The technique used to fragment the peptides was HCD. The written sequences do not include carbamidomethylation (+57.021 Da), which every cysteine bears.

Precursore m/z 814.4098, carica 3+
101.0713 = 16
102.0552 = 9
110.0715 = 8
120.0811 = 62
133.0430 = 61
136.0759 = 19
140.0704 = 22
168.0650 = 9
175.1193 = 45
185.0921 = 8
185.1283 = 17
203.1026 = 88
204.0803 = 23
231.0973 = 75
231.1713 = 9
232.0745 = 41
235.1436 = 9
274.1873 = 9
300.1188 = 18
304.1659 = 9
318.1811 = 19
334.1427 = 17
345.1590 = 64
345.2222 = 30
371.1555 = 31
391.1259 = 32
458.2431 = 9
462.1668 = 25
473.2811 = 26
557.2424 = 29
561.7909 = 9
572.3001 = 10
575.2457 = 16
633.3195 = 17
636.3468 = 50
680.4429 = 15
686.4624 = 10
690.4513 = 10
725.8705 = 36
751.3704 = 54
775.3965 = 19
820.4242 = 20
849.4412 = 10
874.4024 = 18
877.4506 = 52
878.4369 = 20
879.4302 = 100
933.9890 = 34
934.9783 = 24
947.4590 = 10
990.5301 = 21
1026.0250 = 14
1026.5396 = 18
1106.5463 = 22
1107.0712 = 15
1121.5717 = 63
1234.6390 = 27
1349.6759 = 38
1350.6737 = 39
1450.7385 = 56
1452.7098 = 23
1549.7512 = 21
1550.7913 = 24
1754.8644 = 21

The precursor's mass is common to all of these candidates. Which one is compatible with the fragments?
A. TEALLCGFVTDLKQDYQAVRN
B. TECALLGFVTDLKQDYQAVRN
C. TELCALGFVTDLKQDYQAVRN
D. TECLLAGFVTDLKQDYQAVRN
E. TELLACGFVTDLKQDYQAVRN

Choose B, TECALLGFVTDLKQDYQAVRN.

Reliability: confident
Peak labels:
101.0713  immonium Q
102.0552  immonium E
120.0811  immonium F
133.0430  immonium C(cam)
136.0759  immonium Y
185.1283  int. AL
203.1026  a2
204.0803  int. CA-CO
231.0973  b2
232.0745  int. CA
304.1659  int. GFV
318.1811  int. LGF
345.1590  int. CAL
391.1259  b3
458.2431  int. CALL
462.1668  b4
557.2424  b5-H2O
575.2457  b5
725.8705  y12++
775.3965  y13++
874.4024  b8-H2O
877.4506  y15++
933.9890  y16++
990.5301  y17++
1121.5717  y9
1234.6390  y10
1349.6759  y11
1350.6737  y11 isotope
1450.7385  y12